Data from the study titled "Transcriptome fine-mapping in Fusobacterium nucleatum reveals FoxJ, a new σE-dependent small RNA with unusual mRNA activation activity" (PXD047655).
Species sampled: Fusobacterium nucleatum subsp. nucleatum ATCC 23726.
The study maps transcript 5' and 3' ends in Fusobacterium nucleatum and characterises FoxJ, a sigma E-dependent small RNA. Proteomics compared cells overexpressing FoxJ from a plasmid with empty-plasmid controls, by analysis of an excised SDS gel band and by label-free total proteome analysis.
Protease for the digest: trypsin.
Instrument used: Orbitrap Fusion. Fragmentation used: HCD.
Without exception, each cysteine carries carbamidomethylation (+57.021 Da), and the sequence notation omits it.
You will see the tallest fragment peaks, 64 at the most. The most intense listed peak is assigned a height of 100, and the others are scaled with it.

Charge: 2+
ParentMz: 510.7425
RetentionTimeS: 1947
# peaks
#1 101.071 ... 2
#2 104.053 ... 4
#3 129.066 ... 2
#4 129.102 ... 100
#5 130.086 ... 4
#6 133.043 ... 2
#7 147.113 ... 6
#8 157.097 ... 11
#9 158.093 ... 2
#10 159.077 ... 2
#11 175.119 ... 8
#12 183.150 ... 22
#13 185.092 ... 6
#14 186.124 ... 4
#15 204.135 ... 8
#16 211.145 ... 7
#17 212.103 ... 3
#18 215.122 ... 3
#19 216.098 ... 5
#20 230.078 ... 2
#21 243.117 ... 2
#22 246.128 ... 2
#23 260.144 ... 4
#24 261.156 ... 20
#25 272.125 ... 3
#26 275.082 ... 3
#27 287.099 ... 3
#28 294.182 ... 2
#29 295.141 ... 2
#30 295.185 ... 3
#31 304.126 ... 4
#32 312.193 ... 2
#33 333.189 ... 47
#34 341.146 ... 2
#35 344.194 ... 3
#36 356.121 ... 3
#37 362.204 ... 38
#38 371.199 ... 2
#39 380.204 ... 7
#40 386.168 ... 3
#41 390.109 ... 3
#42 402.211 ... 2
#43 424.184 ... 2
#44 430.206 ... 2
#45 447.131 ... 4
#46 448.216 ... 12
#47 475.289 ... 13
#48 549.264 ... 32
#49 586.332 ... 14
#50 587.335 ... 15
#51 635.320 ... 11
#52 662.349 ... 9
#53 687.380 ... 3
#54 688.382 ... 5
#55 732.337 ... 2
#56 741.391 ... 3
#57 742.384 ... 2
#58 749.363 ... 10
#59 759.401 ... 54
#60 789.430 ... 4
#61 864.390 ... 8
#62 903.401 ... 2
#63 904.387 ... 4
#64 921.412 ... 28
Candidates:
#1 VGDNCITGGK | 99%
Mods: only the fixed ones; Monoisotopic mass: 1019.4706 Da; Error: -0.1 ppm; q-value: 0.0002; Stretches of unproven order: none
Marked peaks: {"y1": 147.113, "y2": 204.135, "y3": 261.156, "y4": 362.204, "y5": 475.289, "y6": 635.320, "y7": 749.363, "y8": 864.390, "y9": 921.412, "b2": 157.097, "b3": 272.125, "b4": 386.168, "y1-NH3": 130.086, "y2-H2O": 186.124, "y4-H2O": 344.194, "y7-NH3": 732.337, "y8-NH3^2": 424.184, "y9-H2O": 903.401, "y9-NH3": 904.387, "a2": 129.102, "internal TG": 159.077, "internal TGG": 216.098, "internal DN": 230.078, "internal NC": 275.082, "internal GDN": 287.099, "internal DNC": 390.109, "internal GDNC": 447.131, "C(cam) immonium": 133.043}